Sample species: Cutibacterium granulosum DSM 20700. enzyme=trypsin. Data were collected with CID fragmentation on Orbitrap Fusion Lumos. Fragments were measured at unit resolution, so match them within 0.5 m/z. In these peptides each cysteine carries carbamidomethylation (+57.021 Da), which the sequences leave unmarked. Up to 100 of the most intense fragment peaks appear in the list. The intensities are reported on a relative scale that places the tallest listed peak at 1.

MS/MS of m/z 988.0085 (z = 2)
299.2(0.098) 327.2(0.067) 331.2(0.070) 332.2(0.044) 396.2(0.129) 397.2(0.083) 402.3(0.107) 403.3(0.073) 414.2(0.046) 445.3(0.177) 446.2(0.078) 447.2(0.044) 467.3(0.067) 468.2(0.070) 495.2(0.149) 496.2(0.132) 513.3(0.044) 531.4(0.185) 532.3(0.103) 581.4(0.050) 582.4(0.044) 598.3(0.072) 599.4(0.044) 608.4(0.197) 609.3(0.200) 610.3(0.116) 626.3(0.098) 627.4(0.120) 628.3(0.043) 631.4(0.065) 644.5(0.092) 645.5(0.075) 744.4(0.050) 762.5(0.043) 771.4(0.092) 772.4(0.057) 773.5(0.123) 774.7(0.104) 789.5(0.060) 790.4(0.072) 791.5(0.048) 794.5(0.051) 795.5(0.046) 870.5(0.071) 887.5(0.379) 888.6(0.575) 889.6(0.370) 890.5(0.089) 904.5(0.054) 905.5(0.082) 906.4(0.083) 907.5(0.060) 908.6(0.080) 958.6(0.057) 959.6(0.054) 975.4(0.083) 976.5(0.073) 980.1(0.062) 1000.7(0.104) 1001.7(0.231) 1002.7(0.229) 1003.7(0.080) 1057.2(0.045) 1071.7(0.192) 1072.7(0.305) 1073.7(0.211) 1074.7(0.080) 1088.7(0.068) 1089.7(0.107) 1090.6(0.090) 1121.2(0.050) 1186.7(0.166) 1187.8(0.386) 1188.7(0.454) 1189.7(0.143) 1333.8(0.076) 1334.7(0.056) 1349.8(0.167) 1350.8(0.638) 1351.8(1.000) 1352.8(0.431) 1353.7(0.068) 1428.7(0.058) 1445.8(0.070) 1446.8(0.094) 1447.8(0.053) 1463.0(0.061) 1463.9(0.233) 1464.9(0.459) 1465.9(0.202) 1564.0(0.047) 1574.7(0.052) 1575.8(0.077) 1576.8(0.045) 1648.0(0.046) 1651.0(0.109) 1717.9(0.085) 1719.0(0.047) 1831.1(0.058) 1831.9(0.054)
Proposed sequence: YYSVIYDAINEIEAALK
Confidence in the match: 99%
Modifications: none | Calculated mass: 1973.9986 Da | Mass error: +1.9 ppm | Bond coverage: 13 of 16 | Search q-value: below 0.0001 | Protein's organism: Cutibacterium granulosum
Annotated peaks:
* 299.2 = a2
* 327.2 = b2
* 331.2 = y3
* 396.2 = b3-H2O
* 402.3 = y4
* 414.2 = b3
* 495.2 = b4-H2O
* 513.3 = b4
* 531.4 = y5
* 598.3 = a5
* 608.4 = b5-H2O
* 609.3 = b5-NH3
* 626.3 = b5
* 627.4 = y6-NH3
* 628.3 = y6-NH3+i
* 644.5 = y6
* 771.4 = b6-H2O
* 772.4 = b6-H2O+i
* 773.5 = y7
* 789.5 = b6
* 870.5 = y8-NH3
* 887.5 = y8
* 904.5 = b7
* 975.4 = b8
* 1000.7 = y9
* 1071.7 = y10
* 1088.7 = b9
* 1186.7 = y11
* 1349.8 = y12
* 1445.8 = y13-NH3